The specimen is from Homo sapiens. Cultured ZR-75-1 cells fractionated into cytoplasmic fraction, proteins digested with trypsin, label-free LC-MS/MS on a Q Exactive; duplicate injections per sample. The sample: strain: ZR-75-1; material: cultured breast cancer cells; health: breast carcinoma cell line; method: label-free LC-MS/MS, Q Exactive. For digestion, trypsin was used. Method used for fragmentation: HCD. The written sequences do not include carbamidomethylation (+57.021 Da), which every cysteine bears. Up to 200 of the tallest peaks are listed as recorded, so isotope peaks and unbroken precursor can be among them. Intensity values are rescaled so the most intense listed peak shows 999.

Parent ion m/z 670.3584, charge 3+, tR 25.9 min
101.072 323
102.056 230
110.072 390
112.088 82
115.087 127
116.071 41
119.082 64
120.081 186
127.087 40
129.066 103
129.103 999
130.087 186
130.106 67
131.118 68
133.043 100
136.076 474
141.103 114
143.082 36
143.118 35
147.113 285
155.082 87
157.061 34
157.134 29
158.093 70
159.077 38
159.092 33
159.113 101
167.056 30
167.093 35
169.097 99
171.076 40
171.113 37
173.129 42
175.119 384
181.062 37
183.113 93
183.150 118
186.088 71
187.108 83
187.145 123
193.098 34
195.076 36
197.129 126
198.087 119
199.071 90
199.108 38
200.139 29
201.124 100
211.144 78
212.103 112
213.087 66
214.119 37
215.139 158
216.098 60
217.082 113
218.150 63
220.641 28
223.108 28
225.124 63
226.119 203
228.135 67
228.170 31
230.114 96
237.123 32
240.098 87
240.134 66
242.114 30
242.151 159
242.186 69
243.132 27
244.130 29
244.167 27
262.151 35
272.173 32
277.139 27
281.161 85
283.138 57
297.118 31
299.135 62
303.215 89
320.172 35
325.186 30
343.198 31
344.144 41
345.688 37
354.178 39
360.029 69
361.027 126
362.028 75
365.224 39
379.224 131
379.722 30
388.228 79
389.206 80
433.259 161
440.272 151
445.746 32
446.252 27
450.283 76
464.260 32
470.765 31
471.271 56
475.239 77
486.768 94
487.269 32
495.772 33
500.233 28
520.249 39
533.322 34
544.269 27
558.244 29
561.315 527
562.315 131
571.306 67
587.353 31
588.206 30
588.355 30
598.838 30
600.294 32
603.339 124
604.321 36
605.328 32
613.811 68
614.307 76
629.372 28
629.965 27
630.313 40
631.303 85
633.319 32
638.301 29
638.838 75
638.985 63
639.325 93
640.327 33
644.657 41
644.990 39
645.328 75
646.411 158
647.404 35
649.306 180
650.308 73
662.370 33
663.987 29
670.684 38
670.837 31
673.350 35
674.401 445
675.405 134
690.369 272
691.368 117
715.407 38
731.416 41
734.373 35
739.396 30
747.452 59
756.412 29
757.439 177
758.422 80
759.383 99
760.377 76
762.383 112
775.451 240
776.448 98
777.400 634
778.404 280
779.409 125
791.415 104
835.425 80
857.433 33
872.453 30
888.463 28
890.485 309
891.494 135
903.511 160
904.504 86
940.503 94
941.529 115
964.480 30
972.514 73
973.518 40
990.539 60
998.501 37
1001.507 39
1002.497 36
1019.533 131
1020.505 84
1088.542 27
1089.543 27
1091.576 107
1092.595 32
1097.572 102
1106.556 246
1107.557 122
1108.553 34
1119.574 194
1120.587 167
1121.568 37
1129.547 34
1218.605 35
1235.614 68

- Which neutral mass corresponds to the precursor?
  2008.053 Da, found by subtracting 1.00728 from the m/z and multiplying the difference by 3.

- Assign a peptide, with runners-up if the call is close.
  RYLQLTQSELSSYHRK (prob. 99%)

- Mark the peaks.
  147.113	y1
303.215	y2
440.272	y3
220.641	y3^2
603.339	y4
690.369	y5
345.688	y5^2
777.400	y6
389.206	y6^2
890.485	y7
445.746	y7^2
1019.533	y8
1106.556	y9
320.172	b2
433.259	b3
561.315	b4
281.161	b4^2
674.401	b5
775.451	b6
388.228	b6^2
903.511	b7
990.539	b8
495.772	b8^2
1119.574	b9
129.103	y1-H2O
130.087	y1-NH3
673.350	y5-NH3
759.383	y6-H2O
760.377	y6-NH3
1001.507	y8-H2O
1002.497	y8-NH3
1088.542	y9-H2O
1089.543	y9-NH3
757.439	b6-H2O
758.422	b6-NH3
379.224	b6-H2O^2
972.514	b8-H2O
486.768	b8-H2O^2
533.322	a4
747.452	a6
173.129	internal-LS-CO
183.113	internal-LS-H2O
187.145	internal-LT-CO
197.129	internal-LT-H2O
198.087	internal-QS-H2O
199.071	internal-SE-H2O
201.124	internal-LS
212.103	internal-TQ-H2O
215.139	internal-LT
216.098	internal-QS
217.082	internal-SE
225.124	internal-EL-H2O
230.114	internal-TQ
242.151	internal-LQ
243.132	internal-EL
325.186	internal-QLT-H2O
343.198	internal-QLT
101.072	imm. Q
102.056	imm. E
110.072	imm. H
112.088	imm. R-NH3
136.076	imm. Y
130.106	y1-H2O isotope
379.722	b6-H2O^2 isotope
446.252	y7^2 isotope
487.269	b8-H2O^2 isotope
562.315	b4 isotope
675.405	b5 isotope
691.368	y5 isotope
776.448	b6 isotope
778.404	y6 isotope
779.409	y6 2nd isotope
891.494	y7 isotope
973.518	b8-H2O isotope
1107.557	y9 isotope
1108.553	y9 2nd isotope
1120.587	b9 isotope

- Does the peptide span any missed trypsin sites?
  2, on the C-terminal side of R1 and R15.